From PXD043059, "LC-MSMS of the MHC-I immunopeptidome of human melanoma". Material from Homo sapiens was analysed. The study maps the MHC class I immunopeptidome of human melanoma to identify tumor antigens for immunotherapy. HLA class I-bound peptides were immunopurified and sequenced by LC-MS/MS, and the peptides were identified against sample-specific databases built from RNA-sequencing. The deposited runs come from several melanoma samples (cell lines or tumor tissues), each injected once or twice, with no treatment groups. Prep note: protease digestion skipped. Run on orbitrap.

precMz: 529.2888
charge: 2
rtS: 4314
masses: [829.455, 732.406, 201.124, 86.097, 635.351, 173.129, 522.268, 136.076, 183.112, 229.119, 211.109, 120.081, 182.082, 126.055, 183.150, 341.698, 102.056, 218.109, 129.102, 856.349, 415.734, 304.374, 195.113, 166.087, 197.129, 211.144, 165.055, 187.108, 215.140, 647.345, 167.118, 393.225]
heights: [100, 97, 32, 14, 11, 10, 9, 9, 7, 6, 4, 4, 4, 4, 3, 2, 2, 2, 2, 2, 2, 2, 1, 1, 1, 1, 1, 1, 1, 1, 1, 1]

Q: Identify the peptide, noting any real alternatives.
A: EVPPIERAF (confidence 0.99)

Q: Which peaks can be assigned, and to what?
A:
- 86.097: imm. L/I
- 102.056: a1
- 120.081: imm. F
- 166.087: y1
- 167.118: internal-PP-CO
- 183.150: internal-PI-CO
- 195.113: internal-PP
- 197.129: internal-VP
- 201.124: a2
- 211.109: b2-H2O
- 211.144: internal-PI
- 229.119: b2
- 393.225: y3
- 522.268: y4
- 635.351: y5
- 647.345: b6-H2O
- 732.406: y6
- 829.455: y7

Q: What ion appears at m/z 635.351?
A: m/z 635.351 is identified as y5, representing the last 5 residues (IERAF), charge 1+.

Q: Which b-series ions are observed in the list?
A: b2.